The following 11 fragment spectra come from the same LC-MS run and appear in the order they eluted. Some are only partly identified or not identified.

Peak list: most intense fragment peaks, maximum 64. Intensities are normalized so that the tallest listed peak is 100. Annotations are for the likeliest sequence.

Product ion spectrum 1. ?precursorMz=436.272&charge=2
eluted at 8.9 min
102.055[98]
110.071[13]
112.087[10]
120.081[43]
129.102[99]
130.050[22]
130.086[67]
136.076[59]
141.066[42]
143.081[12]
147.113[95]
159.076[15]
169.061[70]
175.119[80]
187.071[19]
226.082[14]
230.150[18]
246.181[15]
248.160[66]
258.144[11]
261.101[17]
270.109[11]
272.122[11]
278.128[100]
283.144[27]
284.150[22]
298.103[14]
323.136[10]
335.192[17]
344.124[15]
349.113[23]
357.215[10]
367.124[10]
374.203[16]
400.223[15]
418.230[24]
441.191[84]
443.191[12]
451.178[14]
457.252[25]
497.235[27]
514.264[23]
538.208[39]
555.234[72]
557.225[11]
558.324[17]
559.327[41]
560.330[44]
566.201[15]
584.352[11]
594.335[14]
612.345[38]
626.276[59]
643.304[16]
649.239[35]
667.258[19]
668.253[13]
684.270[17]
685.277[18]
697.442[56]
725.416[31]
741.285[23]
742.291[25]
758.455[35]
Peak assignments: y1 +K = 147.113 | y7 = 758.455 | b6 = 612.345 | b7 +L = 725.416 | y1-18 = 129.102 | y1-17 = 130.086 | b6-18 = 594.335 | a6 = 584.352 | R-17 immonium = 112.087
Top candidate: ITRPGSLK [90%]
Calculated mass: 870.5287 Da
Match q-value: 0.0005

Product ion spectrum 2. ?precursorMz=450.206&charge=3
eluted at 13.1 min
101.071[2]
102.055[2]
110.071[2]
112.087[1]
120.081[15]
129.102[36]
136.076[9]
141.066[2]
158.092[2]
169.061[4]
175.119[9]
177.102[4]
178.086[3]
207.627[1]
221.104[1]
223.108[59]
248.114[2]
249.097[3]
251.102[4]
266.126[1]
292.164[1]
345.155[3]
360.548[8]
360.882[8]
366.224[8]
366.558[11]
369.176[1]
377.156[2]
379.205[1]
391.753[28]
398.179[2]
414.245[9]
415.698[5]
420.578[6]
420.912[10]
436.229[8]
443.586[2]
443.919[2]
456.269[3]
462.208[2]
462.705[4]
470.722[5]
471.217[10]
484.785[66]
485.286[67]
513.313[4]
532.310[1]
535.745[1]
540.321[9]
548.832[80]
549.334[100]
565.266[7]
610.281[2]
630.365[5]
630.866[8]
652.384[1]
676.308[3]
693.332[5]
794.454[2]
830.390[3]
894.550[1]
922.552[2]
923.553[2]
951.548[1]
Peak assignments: y1 +R = 175.119 | y3 +GF = 379.205 | y4 +G = 436.229 | y5 +E = 565.266 | y6 +Q = 693.332 | y7 +H = 830.390 | y7^2 = 415.698 | y9^3 +FQ = 369.176 | y11^2 +GG = 610.281 | y1-17 = 158.092 | y6-17 = 676.308 | y8-18^2 = 470.722 | y8-17^2 = 471.217 | b2-18 = 169.061 | a1 = 102.055 | Q immonium = 101.071 | H immonium = 110.071 | R-17 immonium = 112.087 | F immonium = 120.081
Top candidate: EGGFQHQEGGFR [90%]
Calculated mass: 1347.5956 Da
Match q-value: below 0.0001

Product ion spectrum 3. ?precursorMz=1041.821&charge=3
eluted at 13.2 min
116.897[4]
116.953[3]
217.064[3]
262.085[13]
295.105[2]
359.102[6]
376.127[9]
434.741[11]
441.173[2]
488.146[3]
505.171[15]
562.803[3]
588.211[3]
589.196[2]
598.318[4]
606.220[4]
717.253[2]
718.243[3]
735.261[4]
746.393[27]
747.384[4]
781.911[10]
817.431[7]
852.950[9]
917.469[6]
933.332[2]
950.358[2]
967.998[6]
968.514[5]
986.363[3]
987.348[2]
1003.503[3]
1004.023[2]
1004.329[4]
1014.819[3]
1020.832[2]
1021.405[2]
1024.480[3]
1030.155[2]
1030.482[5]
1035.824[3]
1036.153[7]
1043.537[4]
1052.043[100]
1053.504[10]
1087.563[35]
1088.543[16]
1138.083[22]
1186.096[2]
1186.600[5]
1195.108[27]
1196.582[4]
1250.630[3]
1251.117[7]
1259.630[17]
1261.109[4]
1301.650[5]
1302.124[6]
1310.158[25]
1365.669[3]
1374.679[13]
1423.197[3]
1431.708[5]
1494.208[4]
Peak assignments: y9^2 = 434.741 | y11^2 +QQ = 562.803 | y12^2 +A = 598.318 | y15^2 +PAQ = 746.393 | y16^2 +A = 781.911 | y17^2 +A = 817.431 | y18^2 +A = 852.950 | y19^2 +E = 917.469 | y20^2 +T = 967.998 | y21^2 +A = 1003.503 | y22^2 +P = 1052.043 | y23^2 +A = 1087.563 | y24^2 +T = 1138.083 | y25^2 +N = 1195.108 | y26^2 +E = 1259.630 | y27^2 +T = 1310.158 | y28^2 +E = 1374.679 | y29^2 +N = 1431.708 | b2 +M[+15.9949]N = 262.085 | b3 +N = 376.127 | b4 +E = 505.171 | b5 +T = 606.220 | b6 +E = 735.261 | b8 +NT = 950.358 | b9 +A = 1021.405 | y22-17^2 = 1043.537 | y25-18^2 = 1186.096 | y25-17^2 = 1186.600 | y26-18^2 = 1250.630 | y26-17^2 = 1251.117 | y27-17^2 = 1301.650 | y28-18^2 = 1365.669 | y29-17^2 = 1423.197 | b3-17 = 359.102 | b4-64 = 441.173 | b4-17 = 488.146 | b5-18 = 588.211 | b5-17 = 589.196 | b6-18 = 717.253 | b6-17 = 718.243 | b8-17 = 933.332 | parent-18^3 = 1035.824 | parent-17^3 = 1036.153
Top candidate: M[+15.9949]NNETENTAPATEAAAPAQAQQPATGGRGPR [99%]
Calculated mass: 3122.4436 Da
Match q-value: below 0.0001

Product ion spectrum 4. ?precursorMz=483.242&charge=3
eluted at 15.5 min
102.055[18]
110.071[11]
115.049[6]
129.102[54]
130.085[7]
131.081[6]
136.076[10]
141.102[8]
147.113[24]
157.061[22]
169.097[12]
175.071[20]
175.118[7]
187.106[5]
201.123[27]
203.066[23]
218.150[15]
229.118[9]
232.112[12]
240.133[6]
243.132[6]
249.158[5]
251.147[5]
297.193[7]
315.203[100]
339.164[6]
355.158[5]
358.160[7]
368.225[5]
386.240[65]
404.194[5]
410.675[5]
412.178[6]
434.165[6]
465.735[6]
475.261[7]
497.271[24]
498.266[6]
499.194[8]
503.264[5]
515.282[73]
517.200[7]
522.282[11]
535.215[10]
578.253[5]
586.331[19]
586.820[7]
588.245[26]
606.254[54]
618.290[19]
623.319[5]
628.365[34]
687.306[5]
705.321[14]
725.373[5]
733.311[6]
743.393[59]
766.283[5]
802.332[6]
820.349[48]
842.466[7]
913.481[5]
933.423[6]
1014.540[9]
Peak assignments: y1 +K = 147.113 | y2 +A = 218.150 | y3 +P = 315.203 | y4 +A = 386.240 | y5 +E = 515.282 | y6 +L = 628.365 | y7 +D = 743.393 | y8 +V = 842.466 | y10 +TA = 1014.540 | y12^2 +CK = 623.319 | b2 +SD = 203.066 | b4 +CK = 434.165 | b5 +T = 535.215 | b6 +A = 606.254 | b7 +V = 705.321 | b8 +D = 820.349 | b8^2 = 410.675 | b9 +L = 933.423 | y1-18 = 129.102 | y1-17 = 130.085 | y2-17 = 201.123 | y3-18 = 297.193 | y5-18 = 497.271 | y7-18 = 725.373 | b5-18 = 517.200 | b6-18 = 588.245 | b7-18 = 687.306 | b8-18 = 802.332 | a2 = 175.071 | internal AP-28 = 141.102 | internal AP = 169.097 | internal DL = 229.118 | internal CK = 232.112 | internal APA = 240.133 | internal LE = 243.132 | internal DLE = 358.160 | internal CKTA = 404.194 | E immonium = 102.055
Top candidate: SDCKTAVDLEAPAK [99%]
Calculated mass: 1446.7024 Da
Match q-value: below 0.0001

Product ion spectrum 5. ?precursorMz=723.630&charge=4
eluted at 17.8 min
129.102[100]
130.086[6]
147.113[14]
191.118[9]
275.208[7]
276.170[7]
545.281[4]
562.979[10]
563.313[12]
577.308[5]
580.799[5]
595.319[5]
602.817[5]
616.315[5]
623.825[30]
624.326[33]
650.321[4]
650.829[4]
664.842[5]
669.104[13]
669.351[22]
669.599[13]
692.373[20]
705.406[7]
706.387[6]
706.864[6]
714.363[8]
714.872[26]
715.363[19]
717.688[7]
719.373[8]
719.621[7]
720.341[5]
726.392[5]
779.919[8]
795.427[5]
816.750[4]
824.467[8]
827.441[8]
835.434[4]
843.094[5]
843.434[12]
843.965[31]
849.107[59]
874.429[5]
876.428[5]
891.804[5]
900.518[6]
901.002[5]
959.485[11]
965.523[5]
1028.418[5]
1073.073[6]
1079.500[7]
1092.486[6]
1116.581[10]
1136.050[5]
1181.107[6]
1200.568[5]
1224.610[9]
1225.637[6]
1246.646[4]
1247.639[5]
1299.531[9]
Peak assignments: y1 +K = 147.113 | y2 +K = 275.208 | y13^2 = 795.427 | y14^2 +P = 843.965 | y14^3 = 562.979 | y15^2 +L = 900.518 | y18^2 +SEE = 1073.073 | y19^2 +S = 1116.581 | y20^2 +E = 1181.107 | y21^2 +S = 1224.610 | y21^3 = 816.750 | y22^3 +P = 849.107 | y23^3 +K = 891.804 | y23^4 = 669.104 | b10 = 1092.486 | b13^2 +LPH = 720.341 | y1-18 = 129.102 | y1-17 = 130.086 | a2 = 191.118 | parent-17^4 = 719.373 | y14^3+i = 563.313 | y23^4+i = 669.351 | y23^4+2i = 669.599 | parent-17^4+i = 719.621
Top candidate: AFKPSESSEELPHAERQHMLQAIKK [99%]
Calculated mass: 2890.4760 Da
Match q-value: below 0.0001

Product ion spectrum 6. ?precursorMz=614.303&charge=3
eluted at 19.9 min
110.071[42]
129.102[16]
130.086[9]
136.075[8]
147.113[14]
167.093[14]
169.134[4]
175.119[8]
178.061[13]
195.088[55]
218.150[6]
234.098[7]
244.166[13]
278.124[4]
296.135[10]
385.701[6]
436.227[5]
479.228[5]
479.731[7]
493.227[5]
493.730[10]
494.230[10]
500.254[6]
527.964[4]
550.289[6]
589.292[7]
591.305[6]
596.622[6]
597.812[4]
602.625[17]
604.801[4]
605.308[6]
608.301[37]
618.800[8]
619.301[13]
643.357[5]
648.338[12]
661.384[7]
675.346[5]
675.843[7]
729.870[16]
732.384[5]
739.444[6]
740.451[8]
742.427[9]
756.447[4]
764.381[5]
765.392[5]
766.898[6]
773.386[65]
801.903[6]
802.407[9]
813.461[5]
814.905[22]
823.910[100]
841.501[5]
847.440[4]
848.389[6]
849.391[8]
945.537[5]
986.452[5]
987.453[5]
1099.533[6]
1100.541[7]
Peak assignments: y1 +R = 175.119 | y10^2 = 597.812 | y11^2 +T = 648.338 | y12^2 +Y = 729.870 | y13^2 +S = 773.386 | y14^2 +T = 823.910 | b2 +GH = 195.088 | b3 +T = 296.135 | y5-17 = 643.357 | y7-17 = 813.461 | y13-18^2 = 764.381 | y14-18^2 = 814.905 | b3-18 = 278.124 | a2 = 167.093 | parent-18^3 = 608.301 | H immonium = 110.071 | Y immonium = 136.075
Top candidate: GHTSYTSNYGLESLRR [90%]
Calculated mass: 1839.8864 Da
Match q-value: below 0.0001

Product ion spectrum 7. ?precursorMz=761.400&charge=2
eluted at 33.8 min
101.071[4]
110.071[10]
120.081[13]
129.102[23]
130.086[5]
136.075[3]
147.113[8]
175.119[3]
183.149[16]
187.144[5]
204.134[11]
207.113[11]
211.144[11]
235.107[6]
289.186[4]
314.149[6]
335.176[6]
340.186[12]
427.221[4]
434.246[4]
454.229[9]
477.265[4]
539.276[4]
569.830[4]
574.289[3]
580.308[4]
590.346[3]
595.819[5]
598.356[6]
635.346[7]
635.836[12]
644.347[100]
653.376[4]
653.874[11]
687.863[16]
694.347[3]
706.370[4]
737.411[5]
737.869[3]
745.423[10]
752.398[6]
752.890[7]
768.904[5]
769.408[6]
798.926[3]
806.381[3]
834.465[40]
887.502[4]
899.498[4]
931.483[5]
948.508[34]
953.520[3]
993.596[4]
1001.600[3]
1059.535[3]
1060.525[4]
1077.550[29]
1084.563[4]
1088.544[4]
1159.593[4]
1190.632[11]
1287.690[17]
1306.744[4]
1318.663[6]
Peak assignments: y1 +K = 147.113 | y2 +G = 204.134 | y3 +M = 335.176 | y4 +V = 434.246 | y5 +R = 590.346 | y6 +F = 737.411 | y7 +P = 834.465 | y8 +N = 948.508 | y9 +E = 1077.550 | y9^2 = 539.276 | y10 +L = 1190.632 | y10^2 = 595.819 | y11 +P = 1287.690 | y11^2 = 644.347 | y12^2 +S = 687.863 | b2 +FS = 235.107 | b5 +PLE = 574.289 | b9 = 1088.544 | b11 +VM = 1318.663 | y1-18 = 129.102 | y1-17 = 130.086 | y8-17 = 931.483 | y9-18 = 1059.535 | y9-17 = 1060.525 | y11-18^2 = 635.346 | y11-17^2 = 635.836 | b3-18 = 314.149 | a2 = 207.113 | parent-18^2 = 752.398 | parent-17^2 = 752.890 | internal PL-28 = 183.149 | internal PL = 211.144 | internal PLE = 340.186 | internal SPLE = 427.221 | internal PLEN = 454.229 | F immonium = 120.081
Top candidate: FSPLENPFRVMGK [99%]
Calculated mass: 1520.7810 Da
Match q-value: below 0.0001

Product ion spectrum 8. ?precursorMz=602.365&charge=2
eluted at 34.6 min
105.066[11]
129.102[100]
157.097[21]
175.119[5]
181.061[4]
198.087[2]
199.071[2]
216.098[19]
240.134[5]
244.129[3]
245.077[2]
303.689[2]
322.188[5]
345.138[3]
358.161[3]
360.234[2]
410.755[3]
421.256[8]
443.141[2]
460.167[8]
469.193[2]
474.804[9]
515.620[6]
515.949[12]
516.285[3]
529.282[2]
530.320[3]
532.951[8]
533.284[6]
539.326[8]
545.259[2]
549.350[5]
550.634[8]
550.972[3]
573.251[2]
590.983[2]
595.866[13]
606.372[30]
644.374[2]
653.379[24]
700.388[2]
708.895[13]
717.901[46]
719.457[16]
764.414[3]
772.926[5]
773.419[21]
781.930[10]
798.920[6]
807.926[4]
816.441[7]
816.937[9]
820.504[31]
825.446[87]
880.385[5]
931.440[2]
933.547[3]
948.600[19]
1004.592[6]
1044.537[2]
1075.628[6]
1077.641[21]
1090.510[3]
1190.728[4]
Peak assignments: y1 +R = 175.119 | y9 = 933.547 | y10 +A = 1004.592 | y11 +A = 1075.628 | b9-18^2 = 421.256
Top candidate: KAAGSFLALLGR [90%]
Calculated mass: 1202.7135 Da
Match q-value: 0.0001
Further peaks fit a co-eluting peptide: GVSQEDIEKTLGKVFR (3+), giving b2 = 157.097 | b3 = 244.129 | y2 = 322.188 | y4 = 549.350 | y5 = 606.372 | y6 = 719.457 | y7 = 820.504 | y8 = 948.600 | y9 = 1077.641 | y10 = 1190.728

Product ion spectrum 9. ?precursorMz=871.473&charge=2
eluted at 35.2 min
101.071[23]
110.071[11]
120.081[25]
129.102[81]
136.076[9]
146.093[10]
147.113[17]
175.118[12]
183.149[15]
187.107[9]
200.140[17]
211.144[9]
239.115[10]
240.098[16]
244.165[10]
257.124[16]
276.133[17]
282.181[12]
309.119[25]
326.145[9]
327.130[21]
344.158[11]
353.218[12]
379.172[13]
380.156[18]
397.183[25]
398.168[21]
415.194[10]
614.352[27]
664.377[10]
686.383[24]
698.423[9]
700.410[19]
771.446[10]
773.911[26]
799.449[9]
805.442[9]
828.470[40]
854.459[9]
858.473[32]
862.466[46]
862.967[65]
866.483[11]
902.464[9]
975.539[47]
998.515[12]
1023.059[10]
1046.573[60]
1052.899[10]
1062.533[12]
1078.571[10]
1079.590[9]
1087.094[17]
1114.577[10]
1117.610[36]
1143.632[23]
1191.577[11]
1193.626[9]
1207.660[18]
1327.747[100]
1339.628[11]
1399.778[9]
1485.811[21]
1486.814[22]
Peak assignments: y1 +R = 175.118 | y7 = 700.410 | y8 +A = 771.446 | y9 +G = 828.470 | y10 +F = 975.539 | y11 +A = 1046.573 | y12 +A = 1117.610 | y14 +PL = 1327.747 | y14^2 = 664.377 | y16 +SA = 1485.811 | b2 +QQ = 257.124 | b3 +S = 344.158 | b4 +A = 415.194 | b2-18 = 239.115 | b2-17 = 240.098 | b3-18 = 326.145 | b3-17 = 327.130 | b4-18 = 397.183 | b4-17 = 398.168 | a1 = 101.071 | parent-18^2 = 862.466 | internal PL-28 = 183.149 | internal PL = 211.144 | internal AFG = 276.133 | internal APL = 282.181 | internal APLA = 353.218 | F immonium = 120.081 | parent-18^2+i = 862.967 | y16+i = 1486.814
Top candidate: QQSAPLAAFGAGALNVAR [99%]
Calculated mass: 1740.9271 Da
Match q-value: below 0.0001

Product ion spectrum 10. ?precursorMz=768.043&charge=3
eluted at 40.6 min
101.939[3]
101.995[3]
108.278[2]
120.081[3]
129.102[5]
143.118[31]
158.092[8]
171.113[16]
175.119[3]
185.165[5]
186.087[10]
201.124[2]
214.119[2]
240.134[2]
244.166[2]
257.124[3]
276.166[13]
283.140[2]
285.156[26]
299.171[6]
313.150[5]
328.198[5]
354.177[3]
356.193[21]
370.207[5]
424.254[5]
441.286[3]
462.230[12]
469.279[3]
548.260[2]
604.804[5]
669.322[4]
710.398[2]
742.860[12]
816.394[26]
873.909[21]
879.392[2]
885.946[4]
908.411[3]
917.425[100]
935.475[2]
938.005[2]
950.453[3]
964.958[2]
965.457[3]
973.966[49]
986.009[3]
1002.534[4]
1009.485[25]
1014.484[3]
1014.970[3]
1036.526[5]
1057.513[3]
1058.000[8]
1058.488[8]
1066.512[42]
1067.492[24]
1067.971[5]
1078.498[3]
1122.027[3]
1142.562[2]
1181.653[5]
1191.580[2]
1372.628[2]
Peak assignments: y1 +R = 175.119 | y2 +T = 276.166 | y4 +GE = 462.230 | y9^2 = 548.260 | y10^2 +I = 604.804 | y11^2 +E = 669.322 | y12^2 +F = 742.860 | y13^2 +F = 816.394 | y14^2 +D = 873.909 | y15^2 +S = 917.425 | y16^2 +L = 973.966 | y17^2 +A = 1009.485 | y18^2 +N = 1066.512 | b2 +AV = 171.113 | b3 +N = 285.156 | b4 +A = 356.193 | b5 +L = 469.279 | y1-17 = 158.092 | y7-17 = 879.392 | y9-17 = 1078.498 | y10-17 = 1191.580 | y15-18^2 = 908.411 | y16-18^2 = 964.958 | y18-17^2 = 1058.000 | a2 = 143.118 | a4 = 328.198 | internal NA = 186.087 | internal LS = 201.124 | internal VN = 214.119 | internal NAL = 299.171 | F immonium = 120.081 | y16-18^2+i = 965.457
Top candidate: AVNALSDFFEIQAYRDGETR [99%]
Calculated mass: 2301.1026 Da
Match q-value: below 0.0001

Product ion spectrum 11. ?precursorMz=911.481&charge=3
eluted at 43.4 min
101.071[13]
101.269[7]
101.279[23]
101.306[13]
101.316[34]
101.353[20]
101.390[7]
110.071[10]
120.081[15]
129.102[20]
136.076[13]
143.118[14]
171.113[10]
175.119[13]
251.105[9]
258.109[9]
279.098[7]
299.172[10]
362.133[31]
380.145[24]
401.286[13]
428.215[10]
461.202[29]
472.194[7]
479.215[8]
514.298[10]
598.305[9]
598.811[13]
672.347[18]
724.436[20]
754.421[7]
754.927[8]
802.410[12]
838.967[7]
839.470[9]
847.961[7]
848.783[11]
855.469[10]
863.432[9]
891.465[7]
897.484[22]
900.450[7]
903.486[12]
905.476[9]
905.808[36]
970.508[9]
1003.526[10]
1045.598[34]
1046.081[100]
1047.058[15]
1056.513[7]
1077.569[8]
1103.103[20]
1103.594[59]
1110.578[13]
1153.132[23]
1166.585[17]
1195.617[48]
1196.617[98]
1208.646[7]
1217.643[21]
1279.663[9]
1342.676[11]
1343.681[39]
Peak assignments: y1 +R = 175.119 | y3 +IL = 401.286 | y14^2 = 838.967 | y15^2 +E = 903.486 | y17^2 +AE = 1003.526 | b10 = 1056.513 | b21^2 = 1166.585 | b23^2 +IL = 1279.663 | y9-17^2 = 514.298 | b16-17^2 = 900.450 | parent-18^3 = 905.476 | parent-17^3 = 905.808 | Y immonium = 136.076 | y14^2+i = 839.470
Top candidate: VVEAGRDAEELYREAKTLGEDILR [60%]

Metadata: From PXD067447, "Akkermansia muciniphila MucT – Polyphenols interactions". Organism of origin: Akkermansia muciniphila ATCC BAA-835. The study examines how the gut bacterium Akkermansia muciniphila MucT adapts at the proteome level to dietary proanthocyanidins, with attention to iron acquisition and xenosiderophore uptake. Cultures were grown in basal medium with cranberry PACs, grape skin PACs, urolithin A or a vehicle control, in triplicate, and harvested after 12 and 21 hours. Sample details: strain: MucT (ATCC BAA-835); material: cells; medium: basal medium; treatment: vehicle control; time: 12 h. Digestion: trypsin. The mass spectrometer used was Orbitrap Exploris 480, with HCD as the fragmentation method.